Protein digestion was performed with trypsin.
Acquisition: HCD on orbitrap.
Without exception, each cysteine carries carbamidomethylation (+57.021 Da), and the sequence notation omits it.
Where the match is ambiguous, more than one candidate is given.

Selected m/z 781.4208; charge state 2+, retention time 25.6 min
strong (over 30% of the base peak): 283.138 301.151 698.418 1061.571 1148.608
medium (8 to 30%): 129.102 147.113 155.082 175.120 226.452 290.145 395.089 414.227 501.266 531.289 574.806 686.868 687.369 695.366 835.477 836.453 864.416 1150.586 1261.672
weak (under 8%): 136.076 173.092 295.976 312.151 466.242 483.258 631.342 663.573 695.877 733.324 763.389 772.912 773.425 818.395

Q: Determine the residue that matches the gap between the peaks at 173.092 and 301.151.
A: That is a gap of 128.059, so it matches glutamine (Q) (residue mass 128.059).

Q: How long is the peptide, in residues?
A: The peptide has 14 residues.

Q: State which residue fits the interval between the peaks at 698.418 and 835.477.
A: They sit 137.059 apart, and that matches histidine (H) (residue mass 137.059).

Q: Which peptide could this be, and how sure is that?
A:
  ATQLSPEHPVLVDR (99%)

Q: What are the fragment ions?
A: 155.082 -> b(2)-H2O | 173.092 -> b(2) | 175.120 -> y(1) | 283.138 -> b(3)-H2O | 290.145 -> y(2) | 301.151 -> b(3) | 414.227 -> b(4) | 483.258 -> b(5)-H2O | 501.266 -> b(5) | 531.289 -> y(9)++ | 574.806 -> y(10)++ | 631.342 -> y(11)++ | 686.868 -> y(12)-NH3++ | 687.369 -> y(12)-NH3++ isotope | 695.366 -> y(12)++ | 698.418 -> y(6) | 772.912 -> parent-NH3++ | 835.477 -> y(7) | 864.416 -> b(8) | 1061.571 -> y(9) | 1148.608 -> y(10) | 1261.672 -> y(11)